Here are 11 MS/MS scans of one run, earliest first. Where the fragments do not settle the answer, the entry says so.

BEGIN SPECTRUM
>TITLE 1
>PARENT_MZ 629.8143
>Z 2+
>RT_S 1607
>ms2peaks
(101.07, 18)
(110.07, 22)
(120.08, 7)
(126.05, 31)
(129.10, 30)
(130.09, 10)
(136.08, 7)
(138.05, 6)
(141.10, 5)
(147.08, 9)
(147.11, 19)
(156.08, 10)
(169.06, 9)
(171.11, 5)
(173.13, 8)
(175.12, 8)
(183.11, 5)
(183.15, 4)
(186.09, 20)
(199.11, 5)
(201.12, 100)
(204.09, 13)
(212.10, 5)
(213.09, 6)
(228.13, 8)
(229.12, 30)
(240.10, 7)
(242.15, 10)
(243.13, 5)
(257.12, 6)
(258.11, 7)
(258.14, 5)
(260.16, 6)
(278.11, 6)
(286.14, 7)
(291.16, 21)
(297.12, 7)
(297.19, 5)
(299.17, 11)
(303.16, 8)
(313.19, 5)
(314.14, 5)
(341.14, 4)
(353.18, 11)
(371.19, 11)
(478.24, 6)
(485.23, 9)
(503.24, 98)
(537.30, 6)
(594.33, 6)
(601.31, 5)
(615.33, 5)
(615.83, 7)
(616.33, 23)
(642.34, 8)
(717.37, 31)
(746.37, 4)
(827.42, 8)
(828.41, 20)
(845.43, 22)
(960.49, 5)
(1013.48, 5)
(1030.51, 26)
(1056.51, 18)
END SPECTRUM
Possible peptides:
  DIGQQTLPDGSK 0.99
Modified residues: none | Share of listed intensity explained: 63% | Measured neutral mass: 1257.614 Da
Ion assignments:
- 101.07: Imm-Q
- 129.10: y1-18
- 130.09: y1-17
- 147.11: y1
- 171.11: int(IG)
- 186.09: int(GQ)
- 201.12: a2
- 213.09: int(PD)
- 229.12: b2
- 257.12: int(QQ)
- 258.14: a3
- 286.14: b3
- 291.16: y3
- 299.17: int(IGQ)
- 314.14: int(GQQ)
- 478.24: y9-18^2
- 485.23: y5-18
- 503.24: y5
- 616.33: y6
- 717.37: y7
- 827.42: y8-18
- 828.41: y8-17
- 845.43: y8
- 1013.48: y10-17
- 1030.51: y10

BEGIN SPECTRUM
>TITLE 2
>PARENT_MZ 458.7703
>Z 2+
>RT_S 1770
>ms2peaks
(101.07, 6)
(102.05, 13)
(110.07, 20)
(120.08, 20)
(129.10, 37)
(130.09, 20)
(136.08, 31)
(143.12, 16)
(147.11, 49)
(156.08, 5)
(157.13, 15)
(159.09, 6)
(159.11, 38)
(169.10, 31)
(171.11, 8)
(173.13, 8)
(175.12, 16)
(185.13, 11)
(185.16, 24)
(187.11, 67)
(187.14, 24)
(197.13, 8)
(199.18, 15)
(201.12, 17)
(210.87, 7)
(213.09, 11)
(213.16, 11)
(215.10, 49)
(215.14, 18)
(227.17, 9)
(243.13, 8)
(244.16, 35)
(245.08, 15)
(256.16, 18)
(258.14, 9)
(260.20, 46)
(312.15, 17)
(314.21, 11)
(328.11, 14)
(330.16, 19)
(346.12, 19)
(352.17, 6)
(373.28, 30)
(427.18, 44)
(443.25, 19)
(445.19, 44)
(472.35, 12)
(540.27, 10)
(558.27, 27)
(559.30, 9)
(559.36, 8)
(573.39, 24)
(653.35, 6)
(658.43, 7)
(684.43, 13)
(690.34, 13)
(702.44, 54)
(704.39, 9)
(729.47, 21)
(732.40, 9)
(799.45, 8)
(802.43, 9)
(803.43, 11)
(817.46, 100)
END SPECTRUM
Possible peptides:
  VDETVIIK 0.99
Modified residues: none | Share of listed intensity explained: 62% | Measured neutral mass: 915.526 Da
Ion assignments:
- 102.05: Imm-E
- 129.10: y1-18
- 130.09: y1-17
- 147.11: y1
- 173.13: int(TV-28)
- 185.16: int(VI-28)
- 187.11: a2
- 199.18: int(II-28)
- 201.12: int(TV)
- 213.16: int(VI)
- 215.10: b2
- 227.17: int(II)
- 245.08: int(DE)
- 260.20: y2
- 312.15: int(ETV-18)
- 314.21: int(TVI)
- 328.11: int(DET-18)
- 330.16: int(ETV)
- 346.12: int(DET)
- 373.28: y3
- 427.18: b4-18
- 443.25: int(ETVI)
- 445.19: b4
- 472.35: y4
- 573.39: y5
- 684.43: y6-18
- 702.44: y6
- 799.45: y7-18
- 817.46: y7

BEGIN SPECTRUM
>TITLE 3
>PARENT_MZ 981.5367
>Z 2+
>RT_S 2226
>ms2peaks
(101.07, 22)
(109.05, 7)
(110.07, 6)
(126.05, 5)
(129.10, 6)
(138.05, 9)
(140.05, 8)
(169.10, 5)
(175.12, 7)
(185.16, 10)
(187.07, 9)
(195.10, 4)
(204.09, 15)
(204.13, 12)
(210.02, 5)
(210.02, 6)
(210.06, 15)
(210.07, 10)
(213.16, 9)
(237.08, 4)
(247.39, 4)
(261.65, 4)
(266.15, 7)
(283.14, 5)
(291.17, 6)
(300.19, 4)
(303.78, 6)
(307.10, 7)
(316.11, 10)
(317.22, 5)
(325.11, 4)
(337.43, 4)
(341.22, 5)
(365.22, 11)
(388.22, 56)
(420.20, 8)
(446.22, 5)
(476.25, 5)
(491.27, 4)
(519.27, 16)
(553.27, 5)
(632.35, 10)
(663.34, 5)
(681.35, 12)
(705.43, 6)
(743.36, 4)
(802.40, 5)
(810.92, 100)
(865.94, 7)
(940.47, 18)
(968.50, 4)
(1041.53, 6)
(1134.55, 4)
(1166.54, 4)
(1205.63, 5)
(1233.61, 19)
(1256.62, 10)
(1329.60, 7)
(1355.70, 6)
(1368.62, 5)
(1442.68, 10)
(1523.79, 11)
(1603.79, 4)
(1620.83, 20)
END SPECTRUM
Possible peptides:
  VLQPPAVSQTPGGNAGVPSGK at M+1 0.90
Modified residues: none | Share of listed intensity explained: 53% | Measured neutral mass: 1961.059 Da (M+1 peak)
Ion assignments:
- 101.07: Imm-Q
- 129.10: y1-18
- 169.10: int(PA)
- 185.16: a2
- 204.13: y2
- 213.16: b2
- 266.15: int(PPA)
- 291.17: y3
- 341.22: b3
- 365.22: int(PPAV)
- 388.22: y4
- 705.43: b7
- 802.40: y18-17^2
- 810.92: y18^2
- 865.94: y19-18^2
- 940.47: y11
- 1041.53: y12
- 1256.62: y14
- 1355.70: y15
- 1523.79: y17
- 1603.79: y18-17
- 1620.83: y18

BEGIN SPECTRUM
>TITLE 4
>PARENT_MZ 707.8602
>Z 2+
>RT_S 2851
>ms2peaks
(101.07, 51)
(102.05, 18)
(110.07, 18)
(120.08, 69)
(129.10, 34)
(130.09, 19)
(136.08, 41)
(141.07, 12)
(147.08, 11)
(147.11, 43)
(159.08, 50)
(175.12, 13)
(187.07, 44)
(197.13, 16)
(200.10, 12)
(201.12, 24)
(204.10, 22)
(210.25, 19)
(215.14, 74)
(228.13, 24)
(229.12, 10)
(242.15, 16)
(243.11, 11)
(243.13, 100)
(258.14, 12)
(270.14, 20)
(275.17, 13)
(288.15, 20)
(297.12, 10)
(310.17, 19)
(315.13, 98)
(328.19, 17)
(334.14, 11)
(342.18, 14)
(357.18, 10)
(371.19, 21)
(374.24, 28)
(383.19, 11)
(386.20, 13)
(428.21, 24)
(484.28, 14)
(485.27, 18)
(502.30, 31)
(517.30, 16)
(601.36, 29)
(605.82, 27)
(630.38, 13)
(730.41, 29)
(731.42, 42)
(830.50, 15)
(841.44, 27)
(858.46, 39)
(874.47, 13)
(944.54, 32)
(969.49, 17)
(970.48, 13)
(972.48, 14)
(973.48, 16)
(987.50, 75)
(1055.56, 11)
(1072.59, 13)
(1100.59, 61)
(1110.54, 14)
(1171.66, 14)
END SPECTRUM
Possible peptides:
  N[Deamidated]AQLEQEVQNLK 0.99
Modified residues: deamidation on N1 | Share of listed intensity explained: 66% | Measured neutral mass: 1413.706 Da
Ion assignments:
- 101.07: Imm-Q
- 102.05: Imm-E
- 129.10: y1-18
- 130.09: y1-17
- 147.11: y1
- 159.08: a2
- 187.07: b2
- 200.10: int(AQ)
- 201.12: int(EV-28)
- 215.14: int(LE-28)
- 228.13: int(VQ)
- 229.12: int(EV)
- 242.15: int(QL)
- 243.11: int(QN)
- 243.13: int(LE)
- 297.12: b3-18
- 315.13: b3
- 342.18: int(VQN)
- 357.18: int(QEV)
- 371.19: int(QLE)
- 374.24: y3
- 428.21: b4
- 484.28: y4-18
- 485.27: y4-17
- 502.30: y4
- 601.36: y5
- 605.82: y10-18^2
- 730.41: y6
- 841.44: y7-17
- 858.46: y7
- 969.49: y8-18
- 970.48: y8-17
- 987.50: y8
- 1100.59: y9

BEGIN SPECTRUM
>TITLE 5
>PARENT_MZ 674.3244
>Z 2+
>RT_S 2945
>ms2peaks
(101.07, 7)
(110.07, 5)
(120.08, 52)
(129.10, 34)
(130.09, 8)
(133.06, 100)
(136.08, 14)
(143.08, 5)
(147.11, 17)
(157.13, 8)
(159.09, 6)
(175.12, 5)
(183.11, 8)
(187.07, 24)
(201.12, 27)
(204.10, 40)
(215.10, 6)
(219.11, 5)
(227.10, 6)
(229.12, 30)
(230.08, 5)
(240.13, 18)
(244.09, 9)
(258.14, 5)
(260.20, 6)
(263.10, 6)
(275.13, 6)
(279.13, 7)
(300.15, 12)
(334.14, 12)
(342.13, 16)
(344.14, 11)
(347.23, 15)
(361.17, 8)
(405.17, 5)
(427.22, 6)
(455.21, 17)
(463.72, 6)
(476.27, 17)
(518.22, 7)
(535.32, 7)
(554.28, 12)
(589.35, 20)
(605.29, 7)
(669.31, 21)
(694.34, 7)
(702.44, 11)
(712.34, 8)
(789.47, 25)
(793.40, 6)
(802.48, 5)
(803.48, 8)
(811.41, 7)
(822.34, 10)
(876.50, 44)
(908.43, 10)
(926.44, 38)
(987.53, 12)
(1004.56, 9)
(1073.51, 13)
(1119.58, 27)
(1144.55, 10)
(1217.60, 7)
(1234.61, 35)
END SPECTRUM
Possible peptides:
  EKPEDIVDFAAN 0.99
Modified residues: none | Share of listed intensity explained: 45% | Measured neutral mass: 1346.634 Da
Ion assignments:
- 120.08: Imm-F
- 133.06: y1
- 187.07: y2-17
- 204.10: y2
- 240.13: b2-18
- 258.14: b2
- 275.13: y3
- 334.14: int(DFA)
- 342.13: int(PED)
- 405.17: y4-17
- 455.21: b8-17^2
- 463.72: b8^2
- 554.28: int(PEDIV)
- 669.31: int(PEDIVD)
- 694.34: b6-18
- 712.34: b6
- 793.40: b7-18
- 811.41: b7
- 908.43: b8-18
- 926.44: b8
- 1073.51: b9
- 1144.55: b10

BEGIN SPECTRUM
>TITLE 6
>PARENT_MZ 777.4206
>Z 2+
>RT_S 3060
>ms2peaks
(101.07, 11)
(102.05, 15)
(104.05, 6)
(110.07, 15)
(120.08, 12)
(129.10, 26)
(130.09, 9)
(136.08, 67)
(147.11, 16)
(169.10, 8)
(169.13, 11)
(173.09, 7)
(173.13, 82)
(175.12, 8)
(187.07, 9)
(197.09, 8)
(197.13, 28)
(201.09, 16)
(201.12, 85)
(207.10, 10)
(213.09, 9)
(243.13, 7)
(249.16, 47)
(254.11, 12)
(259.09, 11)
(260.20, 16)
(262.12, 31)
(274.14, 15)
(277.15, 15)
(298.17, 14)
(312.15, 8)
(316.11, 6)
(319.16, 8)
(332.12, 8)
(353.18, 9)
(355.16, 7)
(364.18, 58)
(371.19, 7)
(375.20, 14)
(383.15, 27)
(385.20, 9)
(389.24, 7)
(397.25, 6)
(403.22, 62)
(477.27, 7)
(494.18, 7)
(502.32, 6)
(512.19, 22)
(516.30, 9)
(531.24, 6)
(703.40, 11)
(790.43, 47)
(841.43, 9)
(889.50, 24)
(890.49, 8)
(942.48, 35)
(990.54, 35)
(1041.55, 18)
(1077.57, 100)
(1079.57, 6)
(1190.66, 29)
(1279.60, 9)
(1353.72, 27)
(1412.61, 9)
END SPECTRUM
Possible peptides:
  TVYISTVSSNLELK 0.99
Modified residues: none | Share of listed intensity explained: 58% | Measured neutral mass: 1552.827 Da
Ion assignments:
- 102.05: Imm-E
- 129.10: y1-18
- 130.09: y1-17
- 136.08: Imm-Y
- 147.11: y1
- 173.13: a2
- 201.12: b2
- 243.13: int(LE)
- 249.16: int(YI-28)
- 260.20: y2
- 274.14: int(VSS)
- 277.15: int(YI)
- 364.18: b3
- 389.24: y3
- 477.27: b4
- 502.32: y4
- 703.40: y6
- 790.43: y7
- 889.50: y8
- 990.54: y9
- 1077.57: y10
- 1190.66: y11
- 1353.72: y12

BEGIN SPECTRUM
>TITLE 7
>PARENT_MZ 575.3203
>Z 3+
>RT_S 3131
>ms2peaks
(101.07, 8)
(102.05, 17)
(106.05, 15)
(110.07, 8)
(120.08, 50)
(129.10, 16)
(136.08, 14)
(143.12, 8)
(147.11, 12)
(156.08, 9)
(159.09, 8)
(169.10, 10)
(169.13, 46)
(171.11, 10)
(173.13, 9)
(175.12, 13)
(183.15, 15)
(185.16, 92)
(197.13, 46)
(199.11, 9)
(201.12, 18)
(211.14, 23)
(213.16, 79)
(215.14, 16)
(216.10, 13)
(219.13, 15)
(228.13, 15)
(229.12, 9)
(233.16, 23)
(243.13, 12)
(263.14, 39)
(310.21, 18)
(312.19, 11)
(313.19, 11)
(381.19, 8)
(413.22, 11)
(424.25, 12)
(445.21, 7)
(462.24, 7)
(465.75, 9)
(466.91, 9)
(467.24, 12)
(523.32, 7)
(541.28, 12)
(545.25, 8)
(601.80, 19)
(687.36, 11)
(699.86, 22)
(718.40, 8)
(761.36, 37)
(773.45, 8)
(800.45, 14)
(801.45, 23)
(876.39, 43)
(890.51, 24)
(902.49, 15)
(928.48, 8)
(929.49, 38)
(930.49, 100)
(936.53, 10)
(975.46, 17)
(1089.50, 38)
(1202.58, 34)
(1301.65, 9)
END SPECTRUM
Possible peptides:
  VILPVLNVDGYQHTR 0.99
Modified residues: none | Share of listed intensity explained: 41% | Measured neutral mass: 1722.939 Da
Ion assignments:
- 101.07: Imm-Q
- 110.07: Imm-H
- 136.08: Imm-Y
- 175.12: y1
- 185.16: a2
- 213.16: b2
- 310.21: int(LPV)
- 381.19: y6^2
- 413.22: y3
- 424.25: int(PVLN)
- 466.91: y12^3
- 467.24: y12^3 isotope
- 523.32: int(PVLNV)
- 541.28: y4
- 545.25: y9^2
- 601.80: y10^2
- 699.86: y12^2
- 761.36: y6
- 876.39: y7
- 975.46: y8
- 1089.50: y9
- 1202.58: y10
- 1301.65: y11

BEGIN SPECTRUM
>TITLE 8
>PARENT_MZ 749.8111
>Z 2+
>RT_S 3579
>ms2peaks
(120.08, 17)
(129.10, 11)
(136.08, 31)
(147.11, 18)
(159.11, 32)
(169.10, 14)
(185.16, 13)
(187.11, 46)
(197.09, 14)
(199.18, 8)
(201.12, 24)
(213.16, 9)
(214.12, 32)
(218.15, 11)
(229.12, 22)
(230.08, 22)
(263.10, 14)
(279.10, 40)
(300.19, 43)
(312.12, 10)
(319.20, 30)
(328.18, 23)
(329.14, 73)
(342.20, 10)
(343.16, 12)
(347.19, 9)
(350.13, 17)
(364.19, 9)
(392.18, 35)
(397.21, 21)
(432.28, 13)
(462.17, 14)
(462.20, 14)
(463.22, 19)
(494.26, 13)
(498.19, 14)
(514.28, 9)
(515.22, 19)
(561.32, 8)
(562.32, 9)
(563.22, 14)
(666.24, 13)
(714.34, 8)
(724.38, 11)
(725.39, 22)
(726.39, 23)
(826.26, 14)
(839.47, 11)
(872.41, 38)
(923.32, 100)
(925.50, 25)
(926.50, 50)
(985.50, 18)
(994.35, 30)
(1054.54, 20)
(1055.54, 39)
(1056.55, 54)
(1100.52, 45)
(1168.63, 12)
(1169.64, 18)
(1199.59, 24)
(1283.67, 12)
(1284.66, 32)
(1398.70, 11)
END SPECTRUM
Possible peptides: not identified
Measured neutral mass: 1497.608 Da

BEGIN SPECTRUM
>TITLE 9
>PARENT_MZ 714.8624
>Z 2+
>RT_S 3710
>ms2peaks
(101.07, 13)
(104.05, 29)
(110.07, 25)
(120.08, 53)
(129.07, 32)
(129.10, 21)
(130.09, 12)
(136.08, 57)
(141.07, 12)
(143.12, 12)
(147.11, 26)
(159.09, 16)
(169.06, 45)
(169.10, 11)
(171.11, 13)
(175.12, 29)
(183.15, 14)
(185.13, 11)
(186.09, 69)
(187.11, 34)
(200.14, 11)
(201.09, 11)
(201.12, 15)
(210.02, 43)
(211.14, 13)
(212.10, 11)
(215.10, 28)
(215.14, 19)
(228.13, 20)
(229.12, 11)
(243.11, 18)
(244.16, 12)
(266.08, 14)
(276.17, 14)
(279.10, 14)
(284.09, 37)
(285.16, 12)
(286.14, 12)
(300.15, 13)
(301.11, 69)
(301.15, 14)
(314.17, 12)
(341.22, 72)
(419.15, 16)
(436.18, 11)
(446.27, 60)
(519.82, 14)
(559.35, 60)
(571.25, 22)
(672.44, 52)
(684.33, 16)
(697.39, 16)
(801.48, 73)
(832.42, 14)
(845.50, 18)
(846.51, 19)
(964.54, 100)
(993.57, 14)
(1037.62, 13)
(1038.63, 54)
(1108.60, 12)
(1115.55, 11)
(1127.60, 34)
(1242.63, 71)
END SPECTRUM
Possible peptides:
  GQDYYEILGLTR at M+1 0.99
Modified residues: none | Share of listed intensity explained: 49% | Measured neutral mass: 1427.710 Da (M+1 peak)
Ion assignments:
- 101.07: Imm-Q
- 136.08: Imm-Y
- 143.12: int(LG-28)
- 169.06: b2-17
- 171.11: int(LG)
- 175.12: y1
- 186.09: b2
- 215.14: int(LT)
- 276.17: y2
- 279.10: int(DY)
- 284.09: b3-17
- 301.11: b3
- 446.27: y4
- 559.35: y5
- 672.44: y6
- 801.48: y7
- 964.54: y8
- 1127.60: y9
- 1242.63: y10

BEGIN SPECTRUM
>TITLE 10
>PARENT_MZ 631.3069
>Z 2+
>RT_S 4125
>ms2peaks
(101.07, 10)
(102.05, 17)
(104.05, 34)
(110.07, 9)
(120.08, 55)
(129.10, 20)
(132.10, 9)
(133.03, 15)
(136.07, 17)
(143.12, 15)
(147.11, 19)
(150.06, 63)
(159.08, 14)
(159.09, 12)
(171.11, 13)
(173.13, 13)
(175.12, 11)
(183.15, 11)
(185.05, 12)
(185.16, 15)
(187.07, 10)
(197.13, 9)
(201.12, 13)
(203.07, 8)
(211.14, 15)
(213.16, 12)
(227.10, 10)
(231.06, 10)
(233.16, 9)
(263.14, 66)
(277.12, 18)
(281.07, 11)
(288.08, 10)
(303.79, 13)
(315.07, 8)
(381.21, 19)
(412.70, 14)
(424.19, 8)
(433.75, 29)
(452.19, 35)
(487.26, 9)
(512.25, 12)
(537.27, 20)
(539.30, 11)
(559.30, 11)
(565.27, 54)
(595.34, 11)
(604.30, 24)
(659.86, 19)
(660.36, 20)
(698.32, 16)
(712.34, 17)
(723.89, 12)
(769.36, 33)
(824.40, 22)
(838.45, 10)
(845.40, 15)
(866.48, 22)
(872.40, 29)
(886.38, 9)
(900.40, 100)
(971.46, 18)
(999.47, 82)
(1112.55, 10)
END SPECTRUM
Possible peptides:
  AQDHIFGMVLM 0.99
Modified residues: none | Share of listed intensity explained: 50% | Measured neutral mass: 1260.599 Da
Ion assignments:
- 101.07: Imm-Q
- 104.05: Imm-M
- 110.07: Imm-H
- 120.08: Imm-F
- 150.06: y1
- 185.16: int(VL-28)
- 213.16: int(VL)
- 263.14: y2
- 424.19: a4
- 452.19: b4
- 537.27: a5
- 565.27: b5
- 712.34: b6
- 769.36: b7
- 872.40: a8
- 900.40: b8
- 999.47: b9
- 1112.55: b10

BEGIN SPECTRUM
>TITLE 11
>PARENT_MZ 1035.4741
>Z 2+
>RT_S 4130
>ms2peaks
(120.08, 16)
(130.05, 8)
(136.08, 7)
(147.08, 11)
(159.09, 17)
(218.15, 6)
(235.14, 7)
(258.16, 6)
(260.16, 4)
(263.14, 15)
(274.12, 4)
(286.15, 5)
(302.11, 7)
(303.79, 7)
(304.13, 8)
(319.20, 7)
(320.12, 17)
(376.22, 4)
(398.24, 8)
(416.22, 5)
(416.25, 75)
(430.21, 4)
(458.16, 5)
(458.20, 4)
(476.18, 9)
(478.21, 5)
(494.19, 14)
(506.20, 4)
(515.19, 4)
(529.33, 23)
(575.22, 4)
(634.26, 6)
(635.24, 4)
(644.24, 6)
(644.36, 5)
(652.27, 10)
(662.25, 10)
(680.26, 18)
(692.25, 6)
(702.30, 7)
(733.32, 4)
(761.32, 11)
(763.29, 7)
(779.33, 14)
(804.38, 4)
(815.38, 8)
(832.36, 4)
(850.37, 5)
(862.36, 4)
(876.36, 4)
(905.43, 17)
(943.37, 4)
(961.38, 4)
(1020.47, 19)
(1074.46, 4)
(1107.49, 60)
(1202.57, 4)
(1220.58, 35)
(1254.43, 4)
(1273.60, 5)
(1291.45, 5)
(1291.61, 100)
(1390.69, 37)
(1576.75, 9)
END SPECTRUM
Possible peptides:
  SSFGDWVALSDTC[Carbamidomethyl]DLPTAK 0.99
Modified residues: carbamidomethylation on C13 | Share of listed intensity explained: 79% | Measured neutral mass: 2068.934 Da
Ion assignments:
- 120.08: Imm-F
- 147.08: a2
- 159.09: Imm-W
- 218.15: y2
- 258.16: int(WV-28)
- 274.12: int(DW-28)
- 286.15: int(WV)
- 302.11: int(DW)
- 304.13: b3-18
- 319.20: y3
- 320.12: int(FGD)
- 398.24: y4-18
- 416.25: y4
- 458.20: int(GDWV)
- 476.18: b5-18
- 494.19: b5
- 506.20: int(FGDW)
- 529.33: y5
- 644.36: y6
- 652.27: a6
- 662.25: b6-18
- 680.26: b6
- 761.32: b7-18
- 779.33: b7
- 832.36: b8-18
- 850.37: b8
- 905.43: y8
- 1020.47: y9
- 1107.49: y10
- 1202.57: y11-18
- 1220.58: y11
- 1273.60: y12-18
- 1291.61: y12
- 1390.69: y13
- 1576.75: y14

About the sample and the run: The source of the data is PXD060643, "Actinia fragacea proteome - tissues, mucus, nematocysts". Source species: Actinia fragacea. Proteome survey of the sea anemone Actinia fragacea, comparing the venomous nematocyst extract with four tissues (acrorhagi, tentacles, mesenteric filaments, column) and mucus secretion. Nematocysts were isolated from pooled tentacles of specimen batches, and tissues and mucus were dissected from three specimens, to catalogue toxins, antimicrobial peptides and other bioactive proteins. Sample conditions: extract: SDT buffer protein extract, trypsin digest. Protease for the digest: trypsin. Spectra were acquired by HCD fragmentation; the instrument was Q Exactive HF.